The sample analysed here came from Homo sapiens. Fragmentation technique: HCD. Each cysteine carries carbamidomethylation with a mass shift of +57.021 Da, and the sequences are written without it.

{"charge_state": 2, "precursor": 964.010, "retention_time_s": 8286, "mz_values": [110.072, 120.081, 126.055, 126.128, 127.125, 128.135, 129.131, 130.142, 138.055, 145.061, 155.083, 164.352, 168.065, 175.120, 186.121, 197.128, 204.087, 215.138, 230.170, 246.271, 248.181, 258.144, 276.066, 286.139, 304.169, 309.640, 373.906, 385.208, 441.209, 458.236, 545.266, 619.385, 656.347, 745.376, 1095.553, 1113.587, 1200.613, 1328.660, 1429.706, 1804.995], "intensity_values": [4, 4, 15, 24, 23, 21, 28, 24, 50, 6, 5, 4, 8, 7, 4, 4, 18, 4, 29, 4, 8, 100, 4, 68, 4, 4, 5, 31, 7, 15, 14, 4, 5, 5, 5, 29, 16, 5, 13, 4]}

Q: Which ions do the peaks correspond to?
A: y1 = 175.12 | y4 = 458.24 | y5 = 545.27 | y7 = 745.38 | y11 = 1113.59 | y12 = 1200.61 | y13 = 1328.66 | y14 = 1429.71 | b2 = 286.14 | b3 = 385.21 | y4-NH3 = 441.21 | a1 = 145.06 | a2 = 258.14 | int(PG) = 155.08 | int(LT-H2O) = 197.13 | int(LT) = 215.14

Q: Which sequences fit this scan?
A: [Carbamyl]-EIVLTQSPGTLSLSPGER
P(correct): 0.99
Close rivals: none